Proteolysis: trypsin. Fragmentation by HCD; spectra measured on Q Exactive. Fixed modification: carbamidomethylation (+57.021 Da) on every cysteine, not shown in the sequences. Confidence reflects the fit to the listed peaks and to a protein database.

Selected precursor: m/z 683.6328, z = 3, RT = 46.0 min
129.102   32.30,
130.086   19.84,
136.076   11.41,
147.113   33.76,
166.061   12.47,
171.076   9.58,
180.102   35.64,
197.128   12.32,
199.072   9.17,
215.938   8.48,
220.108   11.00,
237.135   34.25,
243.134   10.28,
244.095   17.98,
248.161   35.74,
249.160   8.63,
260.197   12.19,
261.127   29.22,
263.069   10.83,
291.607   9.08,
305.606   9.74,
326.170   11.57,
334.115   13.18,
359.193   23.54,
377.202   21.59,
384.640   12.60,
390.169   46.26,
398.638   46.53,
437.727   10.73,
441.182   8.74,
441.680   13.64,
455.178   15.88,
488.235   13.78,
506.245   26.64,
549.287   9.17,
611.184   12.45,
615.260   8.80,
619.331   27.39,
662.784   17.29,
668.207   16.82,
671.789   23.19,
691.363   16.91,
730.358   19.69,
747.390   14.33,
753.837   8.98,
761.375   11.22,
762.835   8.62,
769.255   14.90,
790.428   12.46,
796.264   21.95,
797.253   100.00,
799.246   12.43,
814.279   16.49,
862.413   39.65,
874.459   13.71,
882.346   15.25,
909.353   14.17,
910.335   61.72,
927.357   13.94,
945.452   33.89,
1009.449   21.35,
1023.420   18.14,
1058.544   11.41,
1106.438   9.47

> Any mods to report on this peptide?
Yes, list oxidation on M10.

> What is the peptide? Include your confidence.
QSDCHGEIIM[+15.9949]DQLEETK (secure, 99%)

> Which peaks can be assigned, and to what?
129.102 = y1-H2O, 130.086 = y1-NH3, 147.113 = y1, 180.102 = y3-H2O++, 199.072 = b2-NH3, 243.134 = int. EI, 244.095 = int. DQ, 248.161 = y2, 261.127 = int. IM[+15.9949], 263.069 = int. M[+15.9949]D, 305.606 = b5-H2O++, 334.115 = b6-H2O++, 359.193 = y3-H2O, 377.202 = y3, 398.638 = b7-H2O++, 455.178 = b8-H2O++, 488.235 = y4-H2O, 506.245 = y4, 611.184 = b5-NH3, 619.331 = y5, 668.207 = b6-NH3, 730.358 = y6-NH3, 747.390 = y6, 796.264 = b7-H2O, 797.253 = b7-NH3, 814.279 = b7, 862.413 = y7, 909.353 = b8-H2O, 910.335 = b8-NH3, 927.357 = b8, 945.452 = y8-CH4SO, 1009.449 = y8, 1023.420 = b9-NH3